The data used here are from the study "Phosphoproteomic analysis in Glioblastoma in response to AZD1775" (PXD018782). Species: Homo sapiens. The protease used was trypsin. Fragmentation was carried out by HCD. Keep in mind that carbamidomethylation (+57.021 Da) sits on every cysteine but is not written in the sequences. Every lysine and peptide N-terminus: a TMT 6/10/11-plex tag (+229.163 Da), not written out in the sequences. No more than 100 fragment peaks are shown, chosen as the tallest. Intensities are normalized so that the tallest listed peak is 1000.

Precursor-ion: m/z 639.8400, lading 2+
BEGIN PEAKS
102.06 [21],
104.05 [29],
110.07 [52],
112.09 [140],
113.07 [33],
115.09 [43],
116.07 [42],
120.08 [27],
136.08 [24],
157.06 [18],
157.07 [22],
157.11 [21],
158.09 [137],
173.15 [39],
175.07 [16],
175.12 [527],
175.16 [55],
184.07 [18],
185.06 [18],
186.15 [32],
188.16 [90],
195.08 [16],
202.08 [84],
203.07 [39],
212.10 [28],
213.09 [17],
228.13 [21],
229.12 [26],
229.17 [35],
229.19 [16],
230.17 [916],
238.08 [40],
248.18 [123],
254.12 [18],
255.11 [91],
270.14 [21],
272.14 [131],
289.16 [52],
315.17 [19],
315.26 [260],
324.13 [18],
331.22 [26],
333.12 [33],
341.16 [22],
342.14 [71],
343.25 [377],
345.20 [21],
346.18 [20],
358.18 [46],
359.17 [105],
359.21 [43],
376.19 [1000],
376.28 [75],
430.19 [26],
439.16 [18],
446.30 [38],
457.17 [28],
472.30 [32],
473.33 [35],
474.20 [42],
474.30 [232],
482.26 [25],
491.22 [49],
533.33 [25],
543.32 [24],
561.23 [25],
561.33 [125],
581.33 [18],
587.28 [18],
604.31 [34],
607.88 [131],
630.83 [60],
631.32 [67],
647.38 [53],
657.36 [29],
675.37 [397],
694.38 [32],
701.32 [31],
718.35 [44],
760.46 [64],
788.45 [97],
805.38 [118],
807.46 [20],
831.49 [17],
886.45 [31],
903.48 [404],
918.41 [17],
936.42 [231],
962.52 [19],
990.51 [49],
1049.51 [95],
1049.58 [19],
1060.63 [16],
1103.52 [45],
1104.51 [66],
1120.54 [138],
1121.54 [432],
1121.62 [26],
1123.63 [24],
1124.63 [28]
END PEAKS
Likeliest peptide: LMSNLDSNR
Reliability: very high, 99%
Modifications: only the fixed ones
Molecular formula: C49[13C]4H92N15[15N]O18S
Calculated monoisotopic mass: 1277.6601 Da
Matched intensity: 72%
Bonds covered: 8 of 8
Source protein: Protein S100-A4 (S100A4, P26447)
Protein positions: 58-66
Species: Homo sapiens
Measured neutral mass: 1277.665 Da
Order not fixed by the main ion series: none
Fragment annotation:
175.12	y1+
289.16	y2+
376.19	y3+
491.22	y4+
604.31	y5+
718.35	y6+
805.38	y7+
936.42	y8+
343.25	b1+
474.30	b2+
561.33	b3+
675.37	b4+
788.45	b5+
903.48	b6+
990.51	b7+
157.11	y1-H2O+
158.09	y1-NH3+
272.14	y2-NH3+
358.18	y3-H2O+
359.17	y3-NH3+
474.20	y4-NH3+
587.28	y5-NH3+
701.32	y6-NH3+
918.41	y8-H2O+
543.32	b3-H2O+
657.36	b4-H2O+
886.45	b6-NH3+
315.26	a1+
446.30	a2+
533.33	a3+
647.38	a4+
760.46	a5+
962.52	a7+
630.83	parent-H2O++
631.32	parent-NH3++
175.07	int DS-CO
184.07	int SN-H2O
185.06	int DS-H2O
202.08	int SN
203.07	int DS
228.13	int NL
229.12	int LD
315.17	int SNL
333.12	int MSN
430.19	int SNLD
104.05	M immonium
112.09	R-NH3 immonium
230.17	intact tag